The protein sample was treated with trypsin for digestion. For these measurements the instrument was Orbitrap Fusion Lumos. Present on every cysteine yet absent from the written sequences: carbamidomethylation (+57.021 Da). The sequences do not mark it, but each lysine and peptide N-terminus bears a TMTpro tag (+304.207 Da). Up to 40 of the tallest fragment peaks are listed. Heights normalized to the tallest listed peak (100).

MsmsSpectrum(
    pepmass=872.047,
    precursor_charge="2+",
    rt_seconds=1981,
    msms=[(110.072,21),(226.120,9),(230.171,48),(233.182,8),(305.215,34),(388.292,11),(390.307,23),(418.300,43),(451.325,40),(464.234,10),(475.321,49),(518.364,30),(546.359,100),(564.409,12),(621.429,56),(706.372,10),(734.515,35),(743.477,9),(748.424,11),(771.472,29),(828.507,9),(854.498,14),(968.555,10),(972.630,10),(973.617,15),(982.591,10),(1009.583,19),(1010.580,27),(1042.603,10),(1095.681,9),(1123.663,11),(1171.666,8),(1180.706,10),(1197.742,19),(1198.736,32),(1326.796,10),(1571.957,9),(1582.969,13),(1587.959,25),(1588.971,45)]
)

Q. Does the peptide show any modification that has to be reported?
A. No.

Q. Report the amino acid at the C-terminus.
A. Lysine [K].

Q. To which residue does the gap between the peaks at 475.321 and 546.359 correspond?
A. gap=71.038; residue=alanine (A); residue mass=71.037

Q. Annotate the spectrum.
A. 451.33: y1; 564.41: y2; 621.43: y3; 734.52: y4; 972.63: y6; 1197.74: y8; 418.30: b1; 475.32: b2; 546.36: b3; 771.47: b5; 1009.58: b7; 1180.71: y8-NH3; 854.50: b6-H2O; 390.31: a1; 518.36: a3; 743.48: a5; 226.12: int PQ; 110.07: imm H; 305.22: tag ion

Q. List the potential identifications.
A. LGAPQTHLGLK
Assignment confidence: 99%

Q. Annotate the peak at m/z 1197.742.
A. Peak at m/z 1197.742, assigned y8: the last 8 residues (PQTHLGLK), charge 1+.

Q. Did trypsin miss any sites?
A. No missed sites.

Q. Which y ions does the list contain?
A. y1, y2, y3, y4, y6 and y8.